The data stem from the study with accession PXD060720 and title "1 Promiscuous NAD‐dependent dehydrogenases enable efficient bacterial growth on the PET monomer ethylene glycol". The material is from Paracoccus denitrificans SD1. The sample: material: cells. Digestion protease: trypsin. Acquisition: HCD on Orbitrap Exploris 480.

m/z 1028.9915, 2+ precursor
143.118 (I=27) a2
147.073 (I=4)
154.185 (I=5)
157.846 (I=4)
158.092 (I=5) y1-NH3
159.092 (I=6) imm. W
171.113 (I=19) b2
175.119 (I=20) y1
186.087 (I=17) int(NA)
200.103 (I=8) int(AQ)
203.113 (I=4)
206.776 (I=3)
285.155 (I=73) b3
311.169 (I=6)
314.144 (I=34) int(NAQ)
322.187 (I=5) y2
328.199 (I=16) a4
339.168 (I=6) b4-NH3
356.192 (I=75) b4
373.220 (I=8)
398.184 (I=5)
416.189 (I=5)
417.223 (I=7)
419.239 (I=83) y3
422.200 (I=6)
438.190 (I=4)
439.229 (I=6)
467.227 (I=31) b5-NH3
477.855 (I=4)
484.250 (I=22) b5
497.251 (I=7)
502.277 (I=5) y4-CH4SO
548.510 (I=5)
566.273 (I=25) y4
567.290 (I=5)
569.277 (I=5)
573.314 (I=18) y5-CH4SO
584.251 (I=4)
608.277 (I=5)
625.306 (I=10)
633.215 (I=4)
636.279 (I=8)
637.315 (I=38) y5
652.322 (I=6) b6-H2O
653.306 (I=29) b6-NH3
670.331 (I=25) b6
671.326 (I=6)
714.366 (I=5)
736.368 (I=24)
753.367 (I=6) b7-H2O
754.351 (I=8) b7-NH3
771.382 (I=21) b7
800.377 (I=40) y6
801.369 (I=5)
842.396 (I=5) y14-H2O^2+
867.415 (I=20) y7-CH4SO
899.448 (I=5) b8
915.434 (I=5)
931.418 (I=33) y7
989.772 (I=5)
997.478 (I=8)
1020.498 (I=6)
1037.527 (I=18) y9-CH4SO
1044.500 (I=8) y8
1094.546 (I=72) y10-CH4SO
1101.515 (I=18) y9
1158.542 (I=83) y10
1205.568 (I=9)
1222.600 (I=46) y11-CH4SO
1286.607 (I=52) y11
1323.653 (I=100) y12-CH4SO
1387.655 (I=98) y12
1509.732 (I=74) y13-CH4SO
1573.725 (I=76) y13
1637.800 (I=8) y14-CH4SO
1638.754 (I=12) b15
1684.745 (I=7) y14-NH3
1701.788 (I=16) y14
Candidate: GLNAQWTQGGLMYAM(ox)PFR
Estimated probability: 99%
Not ruled out: nothing close
Calculated monoisotopic mass: 2055.9659 Da
Explained intensity: 88%
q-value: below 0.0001
Protein match: L-aspartate-binding protein / L-glutamate-binding protein / L-glutamine-binding protein / L-asparagine-binding protein (Pden_0793, A1B061)
Residues: 324-341
Taxon: Paracoccus denitrificans
Measured neutral mass: 2055.968 Da